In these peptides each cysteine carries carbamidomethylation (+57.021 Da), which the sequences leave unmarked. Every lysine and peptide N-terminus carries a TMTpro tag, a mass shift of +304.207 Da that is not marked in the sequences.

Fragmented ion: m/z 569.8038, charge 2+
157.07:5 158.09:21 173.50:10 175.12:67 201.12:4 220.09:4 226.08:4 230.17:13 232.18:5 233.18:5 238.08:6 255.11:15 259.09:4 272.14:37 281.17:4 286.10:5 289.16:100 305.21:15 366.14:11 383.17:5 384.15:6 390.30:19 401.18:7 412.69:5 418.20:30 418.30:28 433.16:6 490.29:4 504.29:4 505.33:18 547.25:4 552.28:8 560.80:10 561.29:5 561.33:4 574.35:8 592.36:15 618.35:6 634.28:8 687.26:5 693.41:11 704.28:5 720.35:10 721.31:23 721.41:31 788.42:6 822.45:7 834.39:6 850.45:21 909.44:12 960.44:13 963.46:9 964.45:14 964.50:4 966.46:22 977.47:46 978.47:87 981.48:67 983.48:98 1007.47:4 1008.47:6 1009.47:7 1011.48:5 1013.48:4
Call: ISSEENR
Confidence in the match: 99%
Modified residues: only the fixed ones; Elemental formula: C40[13C]7H80N12[15N]2O18; Error: -1.8 ppm; Matched intensity: 48%; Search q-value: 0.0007; Measured neutral mass: 1137.593 Da; Residues whose order the peaks leave open: none
Peak identities: 175.12 -> y1; 289.16 -> y2; 418.20 -> y3; 547.25 -> y4; 634.28 -> y5; 721.31 -> y6; 418.30 -> b1; 505.33 -> b2; 592.36 -> b3; 721.41 -> b4; 850.45 -> b5; 964.50 -> b6; 158.09 -> y1-NH3; 272.14 -> y2-NH3; 401.18 -> y3-NH3; 704.28 -> y6-NH3; 574.35 -> b3-H2O; 390.30 -> a1; 693.41 -> a4; 822.45 -> a5; 560.80 -> p-H2O 2+; 561.29 -> p-NH3 2+; 259.09 -> int EE; 433.16 -> int SSEE; 305.21 -> tag ion

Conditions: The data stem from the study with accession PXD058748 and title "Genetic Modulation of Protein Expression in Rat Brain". Biological source: Rattus norvegicus. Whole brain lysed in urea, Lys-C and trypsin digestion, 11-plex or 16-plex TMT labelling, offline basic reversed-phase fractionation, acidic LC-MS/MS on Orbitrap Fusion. The sample: material: whole brain. Enzyme used for proteolysis: trypsin. Measured on Orbitrap Fusion (HCD).